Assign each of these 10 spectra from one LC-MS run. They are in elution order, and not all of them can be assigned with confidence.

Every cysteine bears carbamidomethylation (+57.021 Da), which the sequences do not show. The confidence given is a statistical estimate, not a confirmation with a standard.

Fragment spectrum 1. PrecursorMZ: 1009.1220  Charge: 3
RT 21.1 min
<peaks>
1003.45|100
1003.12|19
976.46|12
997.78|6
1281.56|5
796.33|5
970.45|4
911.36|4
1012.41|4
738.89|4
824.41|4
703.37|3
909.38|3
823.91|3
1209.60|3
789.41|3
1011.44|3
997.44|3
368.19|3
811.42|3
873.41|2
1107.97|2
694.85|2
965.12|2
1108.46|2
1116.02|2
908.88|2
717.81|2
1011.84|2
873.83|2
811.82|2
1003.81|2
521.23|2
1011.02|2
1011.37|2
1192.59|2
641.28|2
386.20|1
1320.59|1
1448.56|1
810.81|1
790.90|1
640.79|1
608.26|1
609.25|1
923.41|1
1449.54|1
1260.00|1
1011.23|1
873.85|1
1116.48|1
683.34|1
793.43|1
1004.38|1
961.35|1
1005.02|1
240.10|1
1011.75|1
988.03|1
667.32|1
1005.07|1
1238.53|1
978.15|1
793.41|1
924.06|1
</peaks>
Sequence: QEKPAEKPAETPVATS[Phospho]PTATDSTSGDSSR (0.90)
What each peak is: 368.19 -> b3-18, 386.20 -> b3, 521.23 -> y5, 608.26 -> y6, 641.28 -> y13^2, 683.34 -> b6, 694.85 -> b13-17^2, 703.37 -> b13^2, 738.89 -> b14^2, 789.41 -> b15^2, 793.43 -> b7-18, 796.33 -> y8, 810.81 -> y16^2, 811.42 -> b7, 823.91 -> b16-98^2, 824.41 -> b16-98^2 iso1, 908.88 -> y18^2, 909.38 -> y18^2 iso1, 911.36 -> y9, 976.46 -> p-98^3, 1003.12 -> p-18^3, 1003.45 -> p-17^3, 1012.41 -> y10, 1107.97 -> y22^2, 1192.59 -> b11-17, 1209.60 -> b11, 1281.56 -> y13, 1320.59 -> y26^2, 1448.56 -> y14

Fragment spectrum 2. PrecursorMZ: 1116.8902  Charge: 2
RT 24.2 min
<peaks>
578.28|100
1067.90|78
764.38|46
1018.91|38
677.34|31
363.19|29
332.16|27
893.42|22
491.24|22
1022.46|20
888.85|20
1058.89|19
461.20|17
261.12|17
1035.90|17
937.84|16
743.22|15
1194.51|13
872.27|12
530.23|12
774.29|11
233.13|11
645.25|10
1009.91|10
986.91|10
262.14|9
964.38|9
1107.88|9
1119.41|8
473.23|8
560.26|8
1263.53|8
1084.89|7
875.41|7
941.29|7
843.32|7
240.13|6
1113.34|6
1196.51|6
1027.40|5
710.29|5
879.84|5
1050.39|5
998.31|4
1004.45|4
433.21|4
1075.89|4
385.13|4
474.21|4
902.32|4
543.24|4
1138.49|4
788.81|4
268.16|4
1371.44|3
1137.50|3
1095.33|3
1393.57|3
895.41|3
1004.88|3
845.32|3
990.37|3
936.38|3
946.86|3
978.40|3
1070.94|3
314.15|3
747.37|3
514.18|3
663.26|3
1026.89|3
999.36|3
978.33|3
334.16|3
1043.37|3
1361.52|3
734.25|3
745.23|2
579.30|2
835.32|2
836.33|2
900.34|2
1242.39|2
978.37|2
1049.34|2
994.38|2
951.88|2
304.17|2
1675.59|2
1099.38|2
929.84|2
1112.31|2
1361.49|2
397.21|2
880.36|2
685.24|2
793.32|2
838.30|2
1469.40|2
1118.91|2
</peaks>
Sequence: M[Oxidation]LAES[Phospho]DES[Phospho]GDEESVSQTDK (0.99)
What each peak is: 233.13 -> a2, 261.12 -> b2, 262.14 -> y2, 268.16 -> b3-64, 304.17 -> a3, 314.15 -> b3-18, 332.16 -> b3, 363.19 -> y3, 397.21 -> b4-64, 461.20 -> b4, 473.23 -> y4-18, 474.21 -> y4-17, 491.24 -> y4, 530.23 -> b5-98, 560.26 -> y5-18, 578.28 -> y5, 645.25 -> b6-98, 677.34 -> y6, 743.22 -> b6, 764.38 -> y7, 774.29 -> b7-98, 872.27 -> b7, 875.41 -> y8-18, 893.42 -> y8, 902.32 -> y16-98^2, 937.84 -> y17-98^2, 941.29 -> b8-98, 978.33 -> y17-17^2, 994.38 -> y18-98^2, 998.31 -> b9-98, 1004.45 -> y9-18, 1022.46 -> y9, 1043.37 -> y18^2, 1067.90 -> p-98^2, 1084.89 -> p-64^2, 1107.88 -> p-18^2, 1113.34 -> b10-98, 1137.50 -> y10, 1138.49 -> y10 iso1, 1194.51 -> y11, 1242.39 -> b11-98, 1263.53 -> y12-98, 1361.52 -> y12, 1371.44 -> b12-98, 1469.40 -> b12

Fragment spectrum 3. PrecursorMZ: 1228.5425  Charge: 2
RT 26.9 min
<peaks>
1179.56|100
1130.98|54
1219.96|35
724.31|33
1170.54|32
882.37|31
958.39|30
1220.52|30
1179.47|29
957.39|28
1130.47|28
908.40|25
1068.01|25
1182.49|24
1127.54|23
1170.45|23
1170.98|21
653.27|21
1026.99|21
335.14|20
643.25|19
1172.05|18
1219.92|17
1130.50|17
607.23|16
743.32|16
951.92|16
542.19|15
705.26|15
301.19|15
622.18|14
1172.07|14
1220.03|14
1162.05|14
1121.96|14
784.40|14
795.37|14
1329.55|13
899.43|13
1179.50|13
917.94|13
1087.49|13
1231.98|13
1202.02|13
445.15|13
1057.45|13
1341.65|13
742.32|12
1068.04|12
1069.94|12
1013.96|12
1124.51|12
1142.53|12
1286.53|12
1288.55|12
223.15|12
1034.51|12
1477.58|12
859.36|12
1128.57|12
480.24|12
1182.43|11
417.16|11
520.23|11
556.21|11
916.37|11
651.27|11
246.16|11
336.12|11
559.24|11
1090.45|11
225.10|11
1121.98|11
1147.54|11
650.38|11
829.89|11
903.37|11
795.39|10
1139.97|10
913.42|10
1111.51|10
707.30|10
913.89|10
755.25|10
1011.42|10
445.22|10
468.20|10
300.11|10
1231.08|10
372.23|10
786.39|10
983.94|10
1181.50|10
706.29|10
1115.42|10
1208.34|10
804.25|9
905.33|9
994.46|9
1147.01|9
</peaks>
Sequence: S[Phospho]HTSEGAHLDITPNSGAAGNSAGPK (0.85)
What each peak is: 301.19 -> y3, 372.23 -> y4, 622.18 -> b5, 899.43 -> y11-17, 913.89 -> b18^2, 917.94 -> y20^2, 1068.01 -> y23-17^2, 1069.94 -> b22-17^2, 1115.42 -> b10, 1127.54 -> y13, 1130.50 -> b11-98, 1179.56 -> p-98^2, 1220.03 -> p-17^2, 1220.52 -> p-17^2 iso1, 1329.55 -> b12, 1341.65 -> y15

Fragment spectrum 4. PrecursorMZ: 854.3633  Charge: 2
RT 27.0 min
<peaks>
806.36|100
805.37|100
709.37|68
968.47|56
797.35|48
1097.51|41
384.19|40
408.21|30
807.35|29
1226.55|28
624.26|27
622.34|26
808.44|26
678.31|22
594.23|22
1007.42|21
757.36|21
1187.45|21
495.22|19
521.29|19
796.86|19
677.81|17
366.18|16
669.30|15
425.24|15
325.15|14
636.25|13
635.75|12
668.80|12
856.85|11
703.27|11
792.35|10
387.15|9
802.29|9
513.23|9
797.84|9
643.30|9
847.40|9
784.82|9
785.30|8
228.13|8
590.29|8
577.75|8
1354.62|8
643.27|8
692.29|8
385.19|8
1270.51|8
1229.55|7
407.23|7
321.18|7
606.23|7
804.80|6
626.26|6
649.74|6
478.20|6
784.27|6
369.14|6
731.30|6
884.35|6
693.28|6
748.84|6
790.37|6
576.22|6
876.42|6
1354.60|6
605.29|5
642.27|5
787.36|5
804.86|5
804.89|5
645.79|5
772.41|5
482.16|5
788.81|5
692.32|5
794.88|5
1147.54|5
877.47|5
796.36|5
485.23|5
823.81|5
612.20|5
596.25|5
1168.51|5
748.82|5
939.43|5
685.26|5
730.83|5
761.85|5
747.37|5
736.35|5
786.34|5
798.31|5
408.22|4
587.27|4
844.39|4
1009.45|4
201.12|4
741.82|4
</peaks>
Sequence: S[Phospho]SVQEECVSTISSSK (0.60); alternatively SS[Phospho]VQEECVSTISSSK (0.35)
What each peak is, taking the likeliest candidate: 201.12 -> int(IS), 228.13 -> int(VQ), 321.18 -> y3, 369.14 -> int(QEE-18), 384.19 -> b4-98, 387.15 -> int(QEE), 408.21 -> y4, 482.16 -> b4, 513.23 -> b5-98, 521.29 -> y5, 622.34 -> y6, 642.27 -> b6-98, 668.80 -> y12-18^2, 669.30 -> y12-17^2, 677.81 -> y12^2, 709.37 -> y7, 761.85 -> y14-18^2, 805.37 -> p-98^2, 808.44 -> y8, 968.47 -> y9, 1097.51 -> y10, 1226.55 -> y11, 1354.62 -> y12

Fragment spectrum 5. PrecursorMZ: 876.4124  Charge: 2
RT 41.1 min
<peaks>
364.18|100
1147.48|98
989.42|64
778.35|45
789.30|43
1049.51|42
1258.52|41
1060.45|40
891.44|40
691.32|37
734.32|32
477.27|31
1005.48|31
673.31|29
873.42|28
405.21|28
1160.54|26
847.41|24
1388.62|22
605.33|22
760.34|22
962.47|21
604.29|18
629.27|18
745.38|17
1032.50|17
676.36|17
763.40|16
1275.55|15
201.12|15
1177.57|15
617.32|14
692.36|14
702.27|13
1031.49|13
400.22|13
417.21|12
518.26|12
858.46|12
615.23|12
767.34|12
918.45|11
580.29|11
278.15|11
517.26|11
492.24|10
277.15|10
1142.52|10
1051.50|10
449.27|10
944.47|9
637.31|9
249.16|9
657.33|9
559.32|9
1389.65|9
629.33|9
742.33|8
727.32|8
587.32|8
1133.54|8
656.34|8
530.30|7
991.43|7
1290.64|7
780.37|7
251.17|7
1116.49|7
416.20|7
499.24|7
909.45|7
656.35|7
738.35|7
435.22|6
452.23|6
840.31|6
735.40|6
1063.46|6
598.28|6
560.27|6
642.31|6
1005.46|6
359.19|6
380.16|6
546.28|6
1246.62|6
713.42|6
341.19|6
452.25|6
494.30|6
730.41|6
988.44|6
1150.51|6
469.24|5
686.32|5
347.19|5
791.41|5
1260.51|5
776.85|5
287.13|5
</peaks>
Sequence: TVYLQSALSSSTS[Phospho]AEK (0.75); alternatively TVYLQSALSSST[Phospho]SAEK (0.20)
What each peak is, taking the likeliest candidate: 201.12 -> b2, 249.16 -> int(YL-28), 277.15 -> int(YL), 287.13 -> int(QSA), 347.19 -> y3, 359.19 -> int(SALS), 364.18 -> b3, 400.22 -> int(LQSA), 405.21 -> int(YLQ), 449.27 -> a4, 477.27 -> b4, 492.24 -> int(YLQS), 517.26 -> y5-98, 587.32 -> b5-18, 604.29 -> y6-98, 605.33 -> b5, 615.23 -> y5, 629.27 -> y12-18^2, 691.32 -> y7-98, 692.36 -> b6, 702.27 -> y6, 735.40 -> a7, 745.38 -> b7-18, 763.40 -> b7, 767.34 -> y14-18^2, 778.35 -> y8-98, 789.30 -> y7, 858.46 -> b8-18, 891.44 -> y9-98, 962.47 -> y10-98, 989.42 -> y9, 1049.51 -> y11-98, 1060.45 -> y10, 1147.48 -> y11, 1177.57 -> y12-98, 1258.52 -> y12-17, 1275.55 -> y12, 1290.64 -> y13-98, 1388.62 -> y13

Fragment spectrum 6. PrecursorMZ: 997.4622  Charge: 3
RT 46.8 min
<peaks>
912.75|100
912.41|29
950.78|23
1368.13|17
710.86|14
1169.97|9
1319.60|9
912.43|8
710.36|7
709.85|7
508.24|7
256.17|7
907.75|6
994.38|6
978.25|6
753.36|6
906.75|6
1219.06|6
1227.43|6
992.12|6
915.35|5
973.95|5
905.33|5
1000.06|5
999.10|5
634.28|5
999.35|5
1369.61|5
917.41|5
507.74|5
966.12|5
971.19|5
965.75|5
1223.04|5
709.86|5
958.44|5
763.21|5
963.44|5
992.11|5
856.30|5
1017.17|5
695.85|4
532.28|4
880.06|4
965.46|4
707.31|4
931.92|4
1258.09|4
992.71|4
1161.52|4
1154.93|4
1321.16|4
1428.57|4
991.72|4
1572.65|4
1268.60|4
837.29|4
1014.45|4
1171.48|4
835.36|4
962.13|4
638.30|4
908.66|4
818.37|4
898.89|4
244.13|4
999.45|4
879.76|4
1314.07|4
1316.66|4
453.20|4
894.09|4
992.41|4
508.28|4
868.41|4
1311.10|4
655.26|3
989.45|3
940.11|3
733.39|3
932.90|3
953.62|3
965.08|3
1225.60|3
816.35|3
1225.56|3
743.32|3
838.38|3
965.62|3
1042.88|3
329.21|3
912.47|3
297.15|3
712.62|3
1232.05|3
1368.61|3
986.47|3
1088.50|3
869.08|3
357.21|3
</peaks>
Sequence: ATAPEAPS[Phospho]PPSADVNSPPPLPPPTS[Phospho]PGGPK (0.45); alternatively ATAPEAPSPPSADVNS[Phospho]PPPLPPPTS[Phospho]PGGPK (0.05); alternatively ATAPEAPS[Phospho]PPSADVNSPPPLPPPT[Phospho]SPGGPK (0.05)
What each peak is, taking the likeliest candidate: 244.13 -> b3, 507.74 -> y10^2, 638.30 -> b7, 709.85 -> y14^2, 710.36 -> y14^2 iso1, 753.36 -> y15^2, 917.41 -> y9, 1014.45 -> y10, 1225.56 -> y24^2, 1572.65 -> b16

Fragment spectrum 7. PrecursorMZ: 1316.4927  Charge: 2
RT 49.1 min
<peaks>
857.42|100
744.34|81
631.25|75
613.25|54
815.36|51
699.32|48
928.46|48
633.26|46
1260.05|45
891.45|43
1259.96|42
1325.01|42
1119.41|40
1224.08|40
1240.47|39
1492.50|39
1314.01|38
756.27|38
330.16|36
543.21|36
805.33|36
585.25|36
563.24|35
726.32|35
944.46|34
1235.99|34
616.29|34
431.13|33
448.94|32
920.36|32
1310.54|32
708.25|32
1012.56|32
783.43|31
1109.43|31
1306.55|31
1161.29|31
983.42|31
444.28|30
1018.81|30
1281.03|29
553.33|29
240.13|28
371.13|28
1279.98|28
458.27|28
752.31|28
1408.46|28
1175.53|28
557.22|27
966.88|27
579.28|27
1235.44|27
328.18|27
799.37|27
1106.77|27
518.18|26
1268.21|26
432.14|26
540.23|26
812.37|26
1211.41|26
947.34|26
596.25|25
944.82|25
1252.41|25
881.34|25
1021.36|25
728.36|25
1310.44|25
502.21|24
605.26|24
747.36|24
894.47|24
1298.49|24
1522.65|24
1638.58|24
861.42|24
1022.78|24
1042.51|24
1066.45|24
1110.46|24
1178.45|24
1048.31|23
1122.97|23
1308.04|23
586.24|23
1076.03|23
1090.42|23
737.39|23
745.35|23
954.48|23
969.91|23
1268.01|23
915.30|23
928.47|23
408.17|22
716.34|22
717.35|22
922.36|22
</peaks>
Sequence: GDSIEEILADS[Phospho]EDEEDNEEEER (0.90)
What each peak is: 502.21 -> b5, 613.25 -> b6-18, 631.25 -> b6, 716.34 -> a7, 726.32 -> b7-18, 744.34 -> b7, 805.33 -> y6, 857.42 -> b8, 920.36 -> y7, 928.46 -> b9, 944.82 -> y15^2, 1178.45 -> y9

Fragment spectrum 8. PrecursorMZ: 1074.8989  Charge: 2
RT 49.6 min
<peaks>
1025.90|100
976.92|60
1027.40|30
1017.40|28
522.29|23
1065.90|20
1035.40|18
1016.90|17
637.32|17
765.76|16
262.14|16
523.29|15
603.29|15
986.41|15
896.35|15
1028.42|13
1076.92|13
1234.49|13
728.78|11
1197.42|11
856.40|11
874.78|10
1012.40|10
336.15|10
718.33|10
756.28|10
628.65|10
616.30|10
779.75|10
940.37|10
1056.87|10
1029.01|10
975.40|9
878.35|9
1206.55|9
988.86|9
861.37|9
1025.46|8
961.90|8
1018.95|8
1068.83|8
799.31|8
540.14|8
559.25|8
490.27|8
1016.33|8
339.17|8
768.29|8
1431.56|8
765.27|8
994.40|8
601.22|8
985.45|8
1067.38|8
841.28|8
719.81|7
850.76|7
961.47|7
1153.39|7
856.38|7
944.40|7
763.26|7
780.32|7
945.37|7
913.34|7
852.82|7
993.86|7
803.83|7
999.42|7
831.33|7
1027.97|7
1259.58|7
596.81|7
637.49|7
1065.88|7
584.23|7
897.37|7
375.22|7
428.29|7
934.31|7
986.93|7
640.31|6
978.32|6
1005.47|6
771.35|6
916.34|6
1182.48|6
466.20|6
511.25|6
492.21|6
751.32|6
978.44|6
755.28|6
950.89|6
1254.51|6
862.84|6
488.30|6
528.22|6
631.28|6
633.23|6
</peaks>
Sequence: ATSSHFS[Phospho]AS[Phospho]EESMDFLDK (0.70); alternatively ATSSHFS[Phospho]ASEES[Phospho]MDFLDK (0.25)
What each peak is, taking the likeliest candidate: 262.14 -> y2, 375.22 -> y3, 466.20 -> b5-18, 522.29 -> y4, 603.29 -> a6, 631.28 -> b6, 637.32 -> y5, 751.32 -> y6-17, 765.27 -> b14-98^2, 771.35 -> b8-98, 852.82 -> y14-98^2, 896.35 -> y15-98^2, 988.86 -> y16^2, 1025.90 -> p-98^2, 1065.88 -> p-18^2, 1067.38 -> b10-98, 1182.48 -> y10-98

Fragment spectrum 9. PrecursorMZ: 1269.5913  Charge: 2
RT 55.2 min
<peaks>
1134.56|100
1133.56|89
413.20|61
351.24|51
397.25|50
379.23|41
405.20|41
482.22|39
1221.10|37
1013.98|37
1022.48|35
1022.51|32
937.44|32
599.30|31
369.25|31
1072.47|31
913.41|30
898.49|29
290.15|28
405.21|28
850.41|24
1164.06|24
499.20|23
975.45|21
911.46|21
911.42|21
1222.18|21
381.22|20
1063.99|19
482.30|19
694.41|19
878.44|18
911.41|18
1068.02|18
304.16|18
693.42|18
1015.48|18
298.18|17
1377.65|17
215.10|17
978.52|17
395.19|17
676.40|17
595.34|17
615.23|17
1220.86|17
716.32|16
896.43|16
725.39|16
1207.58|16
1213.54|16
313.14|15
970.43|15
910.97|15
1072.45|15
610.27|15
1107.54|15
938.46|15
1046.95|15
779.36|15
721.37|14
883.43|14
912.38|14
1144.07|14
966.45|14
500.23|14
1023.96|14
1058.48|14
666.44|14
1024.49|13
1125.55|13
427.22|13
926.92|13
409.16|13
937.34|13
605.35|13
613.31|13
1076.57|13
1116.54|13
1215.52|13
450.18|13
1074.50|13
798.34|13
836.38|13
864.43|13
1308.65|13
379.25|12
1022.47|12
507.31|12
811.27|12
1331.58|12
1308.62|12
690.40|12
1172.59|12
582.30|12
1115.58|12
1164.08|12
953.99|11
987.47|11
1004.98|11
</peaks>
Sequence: LPSVPTVDS[Phospho]VSQDPVSNMSITER (0.50); alternatively LPSVPTVDSVS[Phospho]QDPVSNMSITER (0.40)
What each peak is, taking the likeliest candidate: 298.18 -> b3, 304.16 -> y2, 369.25 -> a4, 379.23 -> b4-18, 397.25 -> b4, 405.21 -> y3, 413.20 -> int(PTVD), 595.34 -> b6, 676.40 -> b7-18, 694.41 -> b7, 850.41 -> y7, 937.44 -> y8, 1022.48 -> y19-98^2, 1116.54 -> y10-17, 1133.56 -> y10, 1134.56 -> y10 iso1, 1164.06 -> y22-98^2

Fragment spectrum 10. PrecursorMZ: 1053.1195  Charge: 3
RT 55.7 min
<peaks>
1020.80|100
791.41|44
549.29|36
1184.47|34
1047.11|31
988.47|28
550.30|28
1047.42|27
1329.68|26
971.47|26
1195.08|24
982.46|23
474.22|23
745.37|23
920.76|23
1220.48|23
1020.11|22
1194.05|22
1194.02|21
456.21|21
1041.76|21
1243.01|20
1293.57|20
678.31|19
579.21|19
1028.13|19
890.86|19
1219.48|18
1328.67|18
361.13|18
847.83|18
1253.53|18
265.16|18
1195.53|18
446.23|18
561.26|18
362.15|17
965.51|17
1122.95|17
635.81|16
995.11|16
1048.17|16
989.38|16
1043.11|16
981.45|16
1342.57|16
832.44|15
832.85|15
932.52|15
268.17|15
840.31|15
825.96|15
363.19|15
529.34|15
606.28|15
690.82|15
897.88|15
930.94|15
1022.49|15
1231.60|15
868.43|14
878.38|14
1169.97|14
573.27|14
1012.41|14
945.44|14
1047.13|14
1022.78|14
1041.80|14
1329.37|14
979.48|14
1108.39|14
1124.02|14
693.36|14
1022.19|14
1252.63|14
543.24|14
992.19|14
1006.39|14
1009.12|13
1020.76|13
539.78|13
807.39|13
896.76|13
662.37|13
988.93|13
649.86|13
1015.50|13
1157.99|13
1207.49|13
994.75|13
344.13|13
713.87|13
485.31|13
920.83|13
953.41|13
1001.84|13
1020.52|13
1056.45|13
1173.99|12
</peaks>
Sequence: ASSDLSIASS[Phospho]EEDKLS[Phospho]QNACILESVSEK (0.40); alternatively ASSDLSIAS[Phospho]SEEDKLS[Phospho]QNACILESVSEK (0.35); alternatively ASSDLSIAS[Phospho]S[Phospho]EEDKLSQNACILESVSEK (0.10)
What each peak is, taking the likeliest candidate: 361.13 -> b4, 363.19 -> y3, 456.21 -> b5-18, 474.22 -> b5, 543.24 -> b6-18, 549.29 -> y5, 561.26 -> b6, 745.37 -> b8, 791.41 -> y7, 890.86 -> b16^2, 1047.11 -> p-18^3, 1047.42 -> b19^2, 1157.99 -> y20-98^2, 1231.60 -> y11-18, 1293.57 -> y23-98^2, 1342.57 -> y23^2

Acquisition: The sample was sourced from Homo sapiens. The digesting enzyme was trypsin. Measurements were performed with autoflex as the instrument.